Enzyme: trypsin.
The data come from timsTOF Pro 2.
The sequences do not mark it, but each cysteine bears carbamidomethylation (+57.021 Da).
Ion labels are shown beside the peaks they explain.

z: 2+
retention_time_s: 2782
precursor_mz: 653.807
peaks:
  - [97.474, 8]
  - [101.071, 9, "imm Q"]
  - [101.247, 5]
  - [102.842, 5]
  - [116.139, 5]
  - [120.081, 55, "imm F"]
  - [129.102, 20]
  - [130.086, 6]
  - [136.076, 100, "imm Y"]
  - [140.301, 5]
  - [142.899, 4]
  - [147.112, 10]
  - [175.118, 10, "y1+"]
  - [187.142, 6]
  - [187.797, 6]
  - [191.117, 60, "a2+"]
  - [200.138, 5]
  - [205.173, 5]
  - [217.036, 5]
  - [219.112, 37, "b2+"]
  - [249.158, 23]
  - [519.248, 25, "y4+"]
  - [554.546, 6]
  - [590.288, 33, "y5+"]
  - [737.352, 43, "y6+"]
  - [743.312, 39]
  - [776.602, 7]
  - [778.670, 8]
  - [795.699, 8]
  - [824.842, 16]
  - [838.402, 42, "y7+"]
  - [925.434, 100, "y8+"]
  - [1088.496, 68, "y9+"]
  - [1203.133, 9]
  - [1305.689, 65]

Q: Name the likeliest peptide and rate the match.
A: AFYSTFATQDR
Certainty: 0.99

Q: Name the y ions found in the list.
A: y1, y4, y5, y6, y7, y8 and y9.

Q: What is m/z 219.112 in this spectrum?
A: m/z 219.112 is due to b2+, that is, the first 2 residues (AF), charge 1+.

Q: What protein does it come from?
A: Probable enoyl-CoA hydratase, mitochondrial (GSPATT00037598001, A0CEE4), residues 238 to 248; number of other genes with the same peptide: 1.